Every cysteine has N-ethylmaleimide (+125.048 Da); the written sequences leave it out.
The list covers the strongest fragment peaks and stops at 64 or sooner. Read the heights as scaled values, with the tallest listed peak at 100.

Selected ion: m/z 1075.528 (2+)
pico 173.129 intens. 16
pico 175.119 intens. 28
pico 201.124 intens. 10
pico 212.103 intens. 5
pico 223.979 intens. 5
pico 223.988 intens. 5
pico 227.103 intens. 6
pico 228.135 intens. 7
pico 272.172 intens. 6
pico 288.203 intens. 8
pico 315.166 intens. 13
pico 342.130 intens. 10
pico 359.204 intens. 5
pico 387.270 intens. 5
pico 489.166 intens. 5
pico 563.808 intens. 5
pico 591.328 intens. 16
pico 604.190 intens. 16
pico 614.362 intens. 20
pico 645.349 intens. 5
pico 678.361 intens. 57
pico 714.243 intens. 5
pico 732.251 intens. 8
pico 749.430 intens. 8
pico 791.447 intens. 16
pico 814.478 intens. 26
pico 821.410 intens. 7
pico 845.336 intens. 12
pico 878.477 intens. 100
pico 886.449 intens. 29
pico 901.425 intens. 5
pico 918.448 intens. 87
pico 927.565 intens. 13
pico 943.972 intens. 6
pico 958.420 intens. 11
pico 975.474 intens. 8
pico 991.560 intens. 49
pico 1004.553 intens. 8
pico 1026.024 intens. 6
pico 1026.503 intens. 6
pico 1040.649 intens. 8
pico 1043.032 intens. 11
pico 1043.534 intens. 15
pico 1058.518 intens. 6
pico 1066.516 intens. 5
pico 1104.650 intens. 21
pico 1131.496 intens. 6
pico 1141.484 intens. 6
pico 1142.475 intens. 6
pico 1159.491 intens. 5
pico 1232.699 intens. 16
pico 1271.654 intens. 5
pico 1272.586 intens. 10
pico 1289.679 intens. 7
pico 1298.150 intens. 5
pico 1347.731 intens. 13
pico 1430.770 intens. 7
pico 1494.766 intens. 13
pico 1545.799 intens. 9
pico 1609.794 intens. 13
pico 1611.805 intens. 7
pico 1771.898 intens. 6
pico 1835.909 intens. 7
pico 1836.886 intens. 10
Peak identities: 175.12 y1, 288.20 y2, 387.27 y3, 591.33 y5, 678.36 y6, 791.45 y7, 878.48 y8, 991.56 y9, 1104.65 y10, 1232.70 y11, 1347.73 y12, 1494.77 y13, 1609.79 y14, 918.45 y16^2, 975.47 y17^2, 201.12 b2, 315.17 b3, 1159.49 b10, 1272.59 b11, 614.36 y6-CH4SO, 814.48 y8-CH4SO, 927.57 y9-CH4SO, 1040.65 y10-CH4SO, 1430.77 y13-CH4SO, 1545.80 y14-CH4SO, 1771.90 y16-CH4SO, 886.45 y16-CH4SO^2, 1141.48 b10-H2O, 1142.48 b10-NH3, 173.13 a2, 1131.50 a10, 1043.53 precursor-CH4SO^2, 1066.52 precursor-H2O^2, 212.10 internal NP, 227.10 internal PE, 228.14 internal LN, 342.13 internal PED, 489.17 internal PEDM(+15.99), 604.19 internal PEDM(+15.99)D, 732.25 internal PEDM(+15.99)DQ
Peptide call: SLNPEDM(+15.99)DQLISISGM(+15.99)VIR
How sure: 0.99
Could also be: none found
Modifications: oxidation on M7 and oxidation on M16
Elemental formula: C89H152N24O33S2
Intensity explained: 81%
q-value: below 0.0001
Protein: DNA replication licensing factor MCM4 (dpa, Q26454)
Position in protein: 276-294
Taxon: Drosophila melanogaster
Neutral mass: 2149.041 Da
Residues the ladder does not order: S1-L2, P4-E5, G15-M16

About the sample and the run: Sample: Drosophila melanogaster. The sample: strain: S2R+; material: cells; genotype: control knockdown (lacZ dsRNA). Proteins were proteolysed with trypsin. Precursors were fragmented using HCD; instrument: Q Exactive Plus.